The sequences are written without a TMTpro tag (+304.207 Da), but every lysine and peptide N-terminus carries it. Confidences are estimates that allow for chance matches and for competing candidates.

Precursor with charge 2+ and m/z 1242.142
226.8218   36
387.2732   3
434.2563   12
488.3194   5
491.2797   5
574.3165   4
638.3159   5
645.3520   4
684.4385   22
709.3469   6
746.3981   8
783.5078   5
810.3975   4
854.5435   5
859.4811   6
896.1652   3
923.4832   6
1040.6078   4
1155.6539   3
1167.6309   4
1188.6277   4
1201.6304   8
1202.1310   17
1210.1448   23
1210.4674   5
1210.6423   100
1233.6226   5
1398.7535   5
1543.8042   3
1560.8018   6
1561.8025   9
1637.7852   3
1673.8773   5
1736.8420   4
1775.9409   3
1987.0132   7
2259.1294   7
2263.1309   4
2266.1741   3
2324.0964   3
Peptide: EGM[Oxidation]ATIYNENGEAVPVTVLR
Conf.: almost certain, 99%
Not ruled out: none
Chemical formula: C101[13C]7H176N26[15N]2O36S
Matched intensity: 40%
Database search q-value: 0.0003
Protein match: Large ribosomal subunit protein uL3 (rplC, Q6MJ15)
Residues: 23-42
Taxon: Bdellovibrio bacteriovorus
Fragment ions: 387.2732 [y3+] | 434.2563 [b1+] | 488.3194 [y4+] | 491.2797 [b2+] | 574.3165 [b3-CH4SO+] | 638.3159 [b3+] | 645.3520 [b4-CH4SO+] | 684.4385 [y6+] | 709.3469 [b4+] | 746.3981 [b5-CH4SO+] | 783.5078 [y7+] | 810.3975 [b5+] | 854.5435 [y8+] | 859.4811 [b6-CH4SO+] | 923.4832 [b6+] | 1040.6078 [y10+] | 1210.1448 [precursor-CH4SO++] | 1233.6226 [precursor-NH3++] | 1560.8018 [y14+] | 1561.8025 [y14+ isotope] | 1673.8773 [y15+]

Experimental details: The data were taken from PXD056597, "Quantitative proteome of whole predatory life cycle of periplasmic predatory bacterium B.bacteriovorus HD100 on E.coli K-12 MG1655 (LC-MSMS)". The sample under study is from Bdellovibrio bacteriovorus HD100. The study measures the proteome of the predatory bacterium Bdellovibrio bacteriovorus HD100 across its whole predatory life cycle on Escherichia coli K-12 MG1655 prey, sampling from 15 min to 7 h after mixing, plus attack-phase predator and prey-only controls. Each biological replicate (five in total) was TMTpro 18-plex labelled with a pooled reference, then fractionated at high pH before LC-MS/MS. Peptides were produced with trypsin as the protease. The instrument used was Orbitrap Fusion Lumos.